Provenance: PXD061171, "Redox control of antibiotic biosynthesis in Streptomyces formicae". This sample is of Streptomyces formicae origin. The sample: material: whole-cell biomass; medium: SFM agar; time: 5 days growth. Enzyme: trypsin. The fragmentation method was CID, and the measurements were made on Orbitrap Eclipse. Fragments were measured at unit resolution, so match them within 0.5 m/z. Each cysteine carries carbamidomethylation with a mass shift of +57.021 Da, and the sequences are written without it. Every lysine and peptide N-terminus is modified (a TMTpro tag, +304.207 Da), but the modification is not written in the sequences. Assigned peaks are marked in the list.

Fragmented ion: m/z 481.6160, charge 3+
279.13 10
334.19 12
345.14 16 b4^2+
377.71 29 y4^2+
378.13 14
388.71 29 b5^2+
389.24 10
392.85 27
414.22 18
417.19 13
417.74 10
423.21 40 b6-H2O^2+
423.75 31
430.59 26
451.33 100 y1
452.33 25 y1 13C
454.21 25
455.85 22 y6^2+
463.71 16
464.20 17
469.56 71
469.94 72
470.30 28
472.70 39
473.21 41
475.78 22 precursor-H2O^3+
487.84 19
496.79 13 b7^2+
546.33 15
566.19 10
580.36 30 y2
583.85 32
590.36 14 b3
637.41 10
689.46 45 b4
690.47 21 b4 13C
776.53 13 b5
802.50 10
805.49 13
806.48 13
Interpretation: DLGVSSEK, almost certain, 99%
Modifications: only the fixed ones
Elemental formula: C50[13C]14H109N11[15N]4O21
Error: -0.8 ppm
Backbone bonds with an ion: 6 of 7
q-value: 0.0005
Measured neutral mass: 1441.826 Da